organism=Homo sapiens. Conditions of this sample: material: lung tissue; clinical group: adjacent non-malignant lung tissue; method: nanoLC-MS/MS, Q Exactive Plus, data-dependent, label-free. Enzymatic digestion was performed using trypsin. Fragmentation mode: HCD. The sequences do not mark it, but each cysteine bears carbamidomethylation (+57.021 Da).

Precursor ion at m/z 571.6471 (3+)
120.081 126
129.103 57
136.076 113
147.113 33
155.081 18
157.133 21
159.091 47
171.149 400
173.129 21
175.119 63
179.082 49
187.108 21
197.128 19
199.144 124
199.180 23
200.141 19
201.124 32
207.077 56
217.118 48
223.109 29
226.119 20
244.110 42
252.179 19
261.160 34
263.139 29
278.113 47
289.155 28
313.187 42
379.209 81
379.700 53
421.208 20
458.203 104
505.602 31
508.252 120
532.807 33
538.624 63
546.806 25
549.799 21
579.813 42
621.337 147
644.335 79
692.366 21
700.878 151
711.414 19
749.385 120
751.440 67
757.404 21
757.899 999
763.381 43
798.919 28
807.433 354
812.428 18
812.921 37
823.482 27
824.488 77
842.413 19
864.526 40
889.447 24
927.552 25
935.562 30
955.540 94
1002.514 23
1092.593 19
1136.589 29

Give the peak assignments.
120.081 is Imm-F, 171.149 is a2+, 175.119 is y1+, 199.144 is b2+, 313.187 is b3+, 379.209 is y3+, 379.700 is y6++, 505.602 is y12+++, 508.252 is y4+, 538.624 is y13+++, 546.806 is b9++, 579.813 is y9++, 621.337 is y5+, 644.335 is y10++, 692.366 is y11-NH3++, 700.878 is y11++, 711.414 is b6+, 749.385 is y12-NH3++, 757.899 is y12++, 798.919 is y13-NH3++, 807.433 is y13++, 955.540 is b8+, 1002.514 is y8+, 1092.593 is b9+

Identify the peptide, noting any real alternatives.
VVNLERLMHLEFGR, almost certain, 99%